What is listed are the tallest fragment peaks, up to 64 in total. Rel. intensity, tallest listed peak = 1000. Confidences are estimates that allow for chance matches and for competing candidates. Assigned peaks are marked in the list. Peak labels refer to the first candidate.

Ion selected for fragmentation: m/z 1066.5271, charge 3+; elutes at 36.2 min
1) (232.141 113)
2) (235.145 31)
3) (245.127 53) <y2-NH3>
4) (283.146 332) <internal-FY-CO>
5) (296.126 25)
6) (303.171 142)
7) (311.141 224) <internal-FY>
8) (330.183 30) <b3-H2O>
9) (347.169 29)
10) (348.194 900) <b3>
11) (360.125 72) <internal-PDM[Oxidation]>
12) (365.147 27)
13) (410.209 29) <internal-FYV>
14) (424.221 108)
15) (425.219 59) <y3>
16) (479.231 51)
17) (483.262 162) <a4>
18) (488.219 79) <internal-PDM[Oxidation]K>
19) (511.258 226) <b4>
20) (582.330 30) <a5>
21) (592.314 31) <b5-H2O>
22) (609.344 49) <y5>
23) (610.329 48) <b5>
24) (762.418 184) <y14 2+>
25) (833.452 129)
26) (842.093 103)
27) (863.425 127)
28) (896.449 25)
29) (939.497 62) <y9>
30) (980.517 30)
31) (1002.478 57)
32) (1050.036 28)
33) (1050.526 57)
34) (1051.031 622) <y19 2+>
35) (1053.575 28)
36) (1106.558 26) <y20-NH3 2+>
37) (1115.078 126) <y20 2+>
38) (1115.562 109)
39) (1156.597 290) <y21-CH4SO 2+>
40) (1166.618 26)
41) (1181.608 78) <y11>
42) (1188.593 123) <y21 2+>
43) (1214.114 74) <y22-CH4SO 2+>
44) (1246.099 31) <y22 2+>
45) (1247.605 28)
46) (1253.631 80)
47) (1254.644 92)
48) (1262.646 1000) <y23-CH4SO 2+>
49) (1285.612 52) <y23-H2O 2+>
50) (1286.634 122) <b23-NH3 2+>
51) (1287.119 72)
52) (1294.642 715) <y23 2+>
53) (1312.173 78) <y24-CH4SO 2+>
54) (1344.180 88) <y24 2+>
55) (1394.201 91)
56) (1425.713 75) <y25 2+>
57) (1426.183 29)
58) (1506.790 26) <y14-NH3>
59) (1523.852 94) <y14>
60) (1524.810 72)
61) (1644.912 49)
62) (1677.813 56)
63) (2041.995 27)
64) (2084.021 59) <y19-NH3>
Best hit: SIFYVPDM[Oxidation]KPSMFDVSRELGSSVALYSR, 90%
Molecular formula: C143H221N35O44S2
Calculated mass: 3196.5573 Da
Precursor error: +0.7 ppm
Backbone bonds with an ion: 12 of 27
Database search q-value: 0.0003
Protein's organism: Homo sapiens
Measured neutral mass: 3196.559 Da
Order taken from the database: S1-F3, P10-D14, V15-R17, E18-L19, G20-V23, A24-L25, Y26-R28

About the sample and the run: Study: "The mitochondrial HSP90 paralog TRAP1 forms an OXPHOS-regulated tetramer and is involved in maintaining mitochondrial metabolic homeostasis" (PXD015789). Sample from Homo sapiens. The sample: strain: HEK293T; material: mitochondrial lysate pull-down; treatment: bait: TRAP1 wild type. Protease: trypsin. The fragmentation method was HCD, and the measurements were made on Q Exactive.